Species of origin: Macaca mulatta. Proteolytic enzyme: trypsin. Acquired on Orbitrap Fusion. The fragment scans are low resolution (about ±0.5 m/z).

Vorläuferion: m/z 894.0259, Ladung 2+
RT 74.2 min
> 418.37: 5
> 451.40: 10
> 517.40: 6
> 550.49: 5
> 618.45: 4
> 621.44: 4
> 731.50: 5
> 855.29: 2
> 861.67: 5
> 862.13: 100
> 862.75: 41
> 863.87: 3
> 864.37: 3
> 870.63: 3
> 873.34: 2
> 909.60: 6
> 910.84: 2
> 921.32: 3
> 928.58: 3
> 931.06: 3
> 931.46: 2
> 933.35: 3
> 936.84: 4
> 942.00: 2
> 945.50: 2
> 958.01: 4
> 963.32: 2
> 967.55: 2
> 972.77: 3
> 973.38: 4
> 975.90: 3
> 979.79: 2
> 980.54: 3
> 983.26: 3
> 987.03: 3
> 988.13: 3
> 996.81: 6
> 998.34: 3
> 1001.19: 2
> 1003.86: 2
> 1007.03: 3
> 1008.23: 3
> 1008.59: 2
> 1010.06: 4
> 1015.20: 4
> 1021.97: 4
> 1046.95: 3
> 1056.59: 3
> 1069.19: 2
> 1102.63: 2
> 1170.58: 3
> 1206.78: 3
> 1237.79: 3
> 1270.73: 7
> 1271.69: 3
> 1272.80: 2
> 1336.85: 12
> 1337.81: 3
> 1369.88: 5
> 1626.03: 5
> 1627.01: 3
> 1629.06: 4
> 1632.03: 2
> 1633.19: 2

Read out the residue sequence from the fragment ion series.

Given a precursor m/z of 894.0259 and a charge of 2+, the neutral mass equals 1786.037 Da.

Take water plus a proton (19.018) as the start and read the y series from the C-terminus:
y1 451.40: +432.38 = K(+304.21)
y2 550.49: +99.09 = V
y3 621.44: +70.95 = A
y5 909.60: +288.16 = possibly C(+57.02) + Q
y6 1056.59: +146.99 = perhaps F, or M(+15.99)
y8 1270.73: +214.14 = possibly D + V, or L/I + T
y9 1369.88: +99.15 = V
Remaining mass between the last y ion and MH+: 417.16 = L/I with the terminal +304.21

We read the b series from the N-terminus, starting from a proton (1.007):
b1 418.37: +417.36 = L/I with the terminal +304.21
b2 517.40: +99.03 = V
b3 618.45: +101.05 = T
b? 1237.79: +619.34 = an unassigned stretch
b? 1336.85: +99.06 = V
The whole peptide (MH+ - H2O) lies 432.18 above the last b ion, matching K(+304.21)

From b 618.45, y 1056.59 and the neutral mass: 113.01 = L/I

Together the steps give (tmtpro)-LVTL<gap 146.99><gap 288.16>AVK(tmtpro), with each open stretch written as its mass. Mass does not tell L from I, so L stands for either.

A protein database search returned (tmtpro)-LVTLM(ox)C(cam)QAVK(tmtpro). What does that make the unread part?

M(ox) weighs 147.035, for the gap of 146.99.
C(cam)Q weighs 288.089, for the gap of 288.16.
The whole peptide comes to 1786.034 Da, against 1786.037 measured.

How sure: 0.99
Ions assigned: 451.40 -> y1 | 550.49 -> y2 | 621.44 -> y3 | 909.60 -> y5 | 1056.59 -> y6 | 1270.73 -> y8 | 1369.88 -> y9 | 418.37 -> b1 | 517.40 -> b2 | 618.45 -> b3 | 1237.79 -> b8 | 1336.85 -> b9 | 1271.69 -> y8 13C | 1337.81 -> b9 13C